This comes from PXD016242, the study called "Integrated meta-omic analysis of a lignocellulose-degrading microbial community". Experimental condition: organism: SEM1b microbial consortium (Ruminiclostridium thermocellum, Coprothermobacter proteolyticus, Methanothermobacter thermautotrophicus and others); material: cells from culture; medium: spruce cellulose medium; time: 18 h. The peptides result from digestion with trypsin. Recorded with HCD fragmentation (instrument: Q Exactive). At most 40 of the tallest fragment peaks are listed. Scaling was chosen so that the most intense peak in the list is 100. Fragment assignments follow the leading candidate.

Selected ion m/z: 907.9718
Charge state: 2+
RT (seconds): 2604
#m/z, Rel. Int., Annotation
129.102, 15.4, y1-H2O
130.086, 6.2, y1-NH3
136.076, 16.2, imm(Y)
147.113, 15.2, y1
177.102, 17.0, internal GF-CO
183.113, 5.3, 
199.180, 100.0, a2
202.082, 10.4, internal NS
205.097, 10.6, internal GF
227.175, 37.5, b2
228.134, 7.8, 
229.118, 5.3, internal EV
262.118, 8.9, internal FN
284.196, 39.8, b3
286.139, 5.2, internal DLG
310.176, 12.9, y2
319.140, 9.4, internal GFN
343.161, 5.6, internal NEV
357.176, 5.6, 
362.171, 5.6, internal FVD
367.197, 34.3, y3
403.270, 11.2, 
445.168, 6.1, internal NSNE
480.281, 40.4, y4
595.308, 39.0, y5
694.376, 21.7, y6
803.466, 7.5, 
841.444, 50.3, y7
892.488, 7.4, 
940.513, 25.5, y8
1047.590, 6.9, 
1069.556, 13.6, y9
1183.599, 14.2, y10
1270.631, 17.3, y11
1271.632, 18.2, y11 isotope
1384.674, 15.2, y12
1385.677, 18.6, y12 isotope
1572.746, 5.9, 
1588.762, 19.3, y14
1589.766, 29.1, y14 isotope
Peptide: IIGFNSNEVFVDLGYK
Probability correct: 0.99
PTMs: none
Mass error: +2.2 ppm
Intensity explained: 92%
Bond coverage: 14 of 15
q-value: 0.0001
Protein match: 4-hydroxy-3-methylbut-2-enyl diphosphate reductase (ispH, A3DDC0)
Protein positions: 317-332
Organism: Acetivibrio thermocellus
Precursor neutral mass: 1813.929 Da
Order not shown by the fragments: none